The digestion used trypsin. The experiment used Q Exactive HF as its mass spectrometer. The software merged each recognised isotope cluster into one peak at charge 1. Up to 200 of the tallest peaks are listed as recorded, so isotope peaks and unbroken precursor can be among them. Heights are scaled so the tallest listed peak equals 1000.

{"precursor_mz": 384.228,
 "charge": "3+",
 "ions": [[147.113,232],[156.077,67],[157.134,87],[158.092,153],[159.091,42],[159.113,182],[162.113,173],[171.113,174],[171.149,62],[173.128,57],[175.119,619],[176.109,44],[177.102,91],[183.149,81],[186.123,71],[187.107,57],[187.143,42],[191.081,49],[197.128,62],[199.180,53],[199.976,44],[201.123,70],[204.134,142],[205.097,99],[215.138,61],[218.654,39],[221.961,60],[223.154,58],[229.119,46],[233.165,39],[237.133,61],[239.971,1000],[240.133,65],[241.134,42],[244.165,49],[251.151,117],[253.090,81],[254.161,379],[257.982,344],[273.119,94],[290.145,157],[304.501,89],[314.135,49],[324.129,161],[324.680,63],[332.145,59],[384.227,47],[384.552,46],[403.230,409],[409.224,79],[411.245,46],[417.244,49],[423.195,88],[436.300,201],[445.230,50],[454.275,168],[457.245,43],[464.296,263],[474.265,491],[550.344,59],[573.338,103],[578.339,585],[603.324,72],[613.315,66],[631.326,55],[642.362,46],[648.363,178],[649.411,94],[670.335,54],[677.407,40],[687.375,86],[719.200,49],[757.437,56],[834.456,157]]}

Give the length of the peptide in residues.
It has 10 residues.

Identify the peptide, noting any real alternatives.
RPPINVAIDR, probability 0.99

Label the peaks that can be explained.
175.119 is y1; 290.145 is y2; 403.230 is y3; 474.265 is y4; 573.338 is y5; 687.375 is y6; 254.161 is b2; 176.109 is b3²⁺; 464.296 is b4; 578.339 is b5; 677.407 is b6; 158.092 is y1-NH3; 273.119 is y2-NH3; 237.133 is b2-NH3; 436.300 is a4; 550.344 is a5; 649.411 is a6; 384.227 is precursor³⁺

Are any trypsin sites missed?
No missed sites.

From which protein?
Ribonuclease P protein subunit p30 (RPP30, P78346), residues 139 to 148.